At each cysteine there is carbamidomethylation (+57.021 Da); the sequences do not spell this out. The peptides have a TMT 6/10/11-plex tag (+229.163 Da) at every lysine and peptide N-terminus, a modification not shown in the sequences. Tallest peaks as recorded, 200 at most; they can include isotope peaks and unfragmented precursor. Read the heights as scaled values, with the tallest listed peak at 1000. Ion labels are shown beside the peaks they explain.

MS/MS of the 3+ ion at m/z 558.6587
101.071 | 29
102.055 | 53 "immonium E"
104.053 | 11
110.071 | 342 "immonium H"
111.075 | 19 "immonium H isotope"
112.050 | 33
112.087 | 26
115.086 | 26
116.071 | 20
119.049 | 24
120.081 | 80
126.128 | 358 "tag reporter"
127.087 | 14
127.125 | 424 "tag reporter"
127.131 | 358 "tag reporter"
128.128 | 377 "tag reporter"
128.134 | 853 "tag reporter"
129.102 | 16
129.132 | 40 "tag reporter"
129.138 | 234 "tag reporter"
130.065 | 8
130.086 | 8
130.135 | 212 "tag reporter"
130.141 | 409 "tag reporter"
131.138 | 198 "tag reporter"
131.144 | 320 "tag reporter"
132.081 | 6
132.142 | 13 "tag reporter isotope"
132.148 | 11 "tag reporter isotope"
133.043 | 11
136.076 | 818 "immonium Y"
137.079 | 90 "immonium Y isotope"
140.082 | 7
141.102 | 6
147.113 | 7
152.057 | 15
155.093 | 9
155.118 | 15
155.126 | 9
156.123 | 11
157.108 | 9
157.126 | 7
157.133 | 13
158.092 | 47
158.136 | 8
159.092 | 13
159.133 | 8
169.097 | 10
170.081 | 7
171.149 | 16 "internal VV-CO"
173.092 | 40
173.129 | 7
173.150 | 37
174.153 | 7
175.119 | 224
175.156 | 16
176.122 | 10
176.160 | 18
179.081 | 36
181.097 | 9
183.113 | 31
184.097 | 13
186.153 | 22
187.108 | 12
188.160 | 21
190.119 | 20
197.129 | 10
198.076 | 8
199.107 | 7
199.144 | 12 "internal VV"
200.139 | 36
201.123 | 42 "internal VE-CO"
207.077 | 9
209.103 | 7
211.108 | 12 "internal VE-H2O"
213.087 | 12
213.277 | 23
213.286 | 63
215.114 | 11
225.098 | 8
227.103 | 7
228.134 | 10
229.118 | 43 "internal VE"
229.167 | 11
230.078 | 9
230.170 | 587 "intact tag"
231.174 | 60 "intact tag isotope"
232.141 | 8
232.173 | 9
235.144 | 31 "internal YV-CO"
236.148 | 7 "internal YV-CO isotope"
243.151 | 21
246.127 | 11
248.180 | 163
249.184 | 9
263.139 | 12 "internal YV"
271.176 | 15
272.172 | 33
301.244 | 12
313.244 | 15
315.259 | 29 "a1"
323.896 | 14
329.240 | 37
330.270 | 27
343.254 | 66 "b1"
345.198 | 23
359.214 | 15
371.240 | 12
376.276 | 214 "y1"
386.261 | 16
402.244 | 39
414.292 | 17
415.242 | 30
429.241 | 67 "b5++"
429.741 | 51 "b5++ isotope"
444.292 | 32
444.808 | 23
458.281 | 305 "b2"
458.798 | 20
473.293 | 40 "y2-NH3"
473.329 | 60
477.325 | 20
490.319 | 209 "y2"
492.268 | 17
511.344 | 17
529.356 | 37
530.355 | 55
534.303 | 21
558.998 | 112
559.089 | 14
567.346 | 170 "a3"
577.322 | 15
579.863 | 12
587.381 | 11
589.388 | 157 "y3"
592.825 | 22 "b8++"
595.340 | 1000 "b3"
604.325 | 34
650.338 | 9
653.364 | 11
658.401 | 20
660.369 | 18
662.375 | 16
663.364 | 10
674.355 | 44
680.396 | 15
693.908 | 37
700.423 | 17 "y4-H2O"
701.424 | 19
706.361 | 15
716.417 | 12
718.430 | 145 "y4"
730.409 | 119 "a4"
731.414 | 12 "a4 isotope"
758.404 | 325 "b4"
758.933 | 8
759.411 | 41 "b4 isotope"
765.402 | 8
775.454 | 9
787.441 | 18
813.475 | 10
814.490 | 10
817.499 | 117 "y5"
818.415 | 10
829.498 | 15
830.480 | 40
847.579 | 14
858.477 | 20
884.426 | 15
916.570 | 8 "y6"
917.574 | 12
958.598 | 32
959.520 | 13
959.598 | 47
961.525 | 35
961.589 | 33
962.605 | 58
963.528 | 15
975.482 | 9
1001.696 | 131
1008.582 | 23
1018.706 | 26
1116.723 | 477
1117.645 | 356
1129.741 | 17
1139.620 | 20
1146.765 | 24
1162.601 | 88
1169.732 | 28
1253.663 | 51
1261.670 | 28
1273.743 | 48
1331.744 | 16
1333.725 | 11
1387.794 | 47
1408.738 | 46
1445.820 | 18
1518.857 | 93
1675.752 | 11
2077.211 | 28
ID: IDHYVVEVNK (prob. 99%)
Modified residues: only the fixed ones | Molecular formula: C71[13C]8H126N16[15N]2O21 | Bond coverage: 9 of 9 | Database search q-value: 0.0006 | Measured neutral mass: 1672.954 Da

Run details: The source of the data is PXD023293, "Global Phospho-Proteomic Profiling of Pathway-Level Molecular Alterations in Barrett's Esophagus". Species sampled: Homo sapiens. Experimental condition: material: esophageal biopsy; multiplexed: Barrett's esophagus, paired adjacent normal and non-Barrett's control biopsies. The digestion used trypsin. Instrument = Q Exactive HF-X. Fragments with a clear isotope pattern were recalculated as singly charged ions.